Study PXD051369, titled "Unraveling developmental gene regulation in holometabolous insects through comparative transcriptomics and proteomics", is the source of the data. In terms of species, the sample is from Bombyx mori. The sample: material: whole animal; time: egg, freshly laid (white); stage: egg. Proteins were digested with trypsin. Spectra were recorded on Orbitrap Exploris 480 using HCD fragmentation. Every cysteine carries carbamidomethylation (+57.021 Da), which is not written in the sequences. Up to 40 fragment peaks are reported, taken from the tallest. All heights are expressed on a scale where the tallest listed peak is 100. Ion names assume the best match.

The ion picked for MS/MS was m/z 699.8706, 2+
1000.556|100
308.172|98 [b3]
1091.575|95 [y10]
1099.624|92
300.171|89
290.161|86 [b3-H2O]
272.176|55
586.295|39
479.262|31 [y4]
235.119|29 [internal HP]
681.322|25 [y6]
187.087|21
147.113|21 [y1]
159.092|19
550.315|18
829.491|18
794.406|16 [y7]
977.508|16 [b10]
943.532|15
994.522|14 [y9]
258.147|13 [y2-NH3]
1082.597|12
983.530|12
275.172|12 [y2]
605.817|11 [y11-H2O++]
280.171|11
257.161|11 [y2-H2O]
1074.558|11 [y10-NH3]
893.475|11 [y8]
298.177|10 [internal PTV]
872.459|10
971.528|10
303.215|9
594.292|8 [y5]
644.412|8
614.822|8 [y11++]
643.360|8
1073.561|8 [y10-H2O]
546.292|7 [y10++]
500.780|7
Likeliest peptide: GIHPTVISDGFQK
Est. probability: 99%
Modifications: none
Chemical formula: C63H99N17O19
Error: -2.6 ppm
Share of listed intensity explained: 49%
Observed mass: 1397.727 Da
Apparently also in the isolation window: LWVGNGQEIVRK (2+, m/z 699.90): 300.171 = b2; 303.215 = y2; 644.412 = y5; 829.491 = y7; 943.532 = y8; 1000.556 = y9; 1099.624 = y10